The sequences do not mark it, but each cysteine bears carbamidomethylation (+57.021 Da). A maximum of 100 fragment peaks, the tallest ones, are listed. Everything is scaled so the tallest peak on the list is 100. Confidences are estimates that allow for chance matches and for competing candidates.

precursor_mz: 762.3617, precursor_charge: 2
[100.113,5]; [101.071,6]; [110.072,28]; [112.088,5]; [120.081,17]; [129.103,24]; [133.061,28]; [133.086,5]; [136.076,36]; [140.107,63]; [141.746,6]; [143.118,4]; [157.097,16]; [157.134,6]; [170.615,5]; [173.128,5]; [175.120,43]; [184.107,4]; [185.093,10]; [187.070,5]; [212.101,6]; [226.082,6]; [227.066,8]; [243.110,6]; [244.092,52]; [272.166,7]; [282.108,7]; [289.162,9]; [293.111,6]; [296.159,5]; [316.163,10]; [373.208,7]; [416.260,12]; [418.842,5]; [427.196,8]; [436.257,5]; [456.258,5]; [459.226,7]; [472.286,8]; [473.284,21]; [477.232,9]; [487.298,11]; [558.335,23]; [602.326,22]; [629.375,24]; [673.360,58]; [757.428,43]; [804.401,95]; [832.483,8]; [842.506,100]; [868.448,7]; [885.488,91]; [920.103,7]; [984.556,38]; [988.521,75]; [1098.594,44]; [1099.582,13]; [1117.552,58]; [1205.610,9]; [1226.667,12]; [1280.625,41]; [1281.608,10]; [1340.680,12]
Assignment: DQYEK(prop)MAEK(prop)NR (90%)
Calculated monoisotopic mass: 1522.7086 Da
Cleavages seen: 9 of 10
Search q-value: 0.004
Explained peaks: 175.120 y1; 289.162 y2; 473.284 y3; 602.326 y4; 673.360 y5; 804.401 y6; 988.521 y7; 1117.552 y8; 1280.625 y9; 244.092 b2; 456.258 y3-NH3; 226.082 b2-H2O; 227.066 b2-NH3; 459.226 internal-YEK(prop)-H2O; 477.232 internal-YEK(prop); 101.071 immonium Q; 112.088 immonium R-NH3; 136.076 immonium Y

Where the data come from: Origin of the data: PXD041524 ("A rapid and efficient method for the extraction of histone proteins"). The sample was taken from Saccharomyces cerevisiae. The proteins underwent trypsin digestion. The spectra were recorded on Q Exactive HF.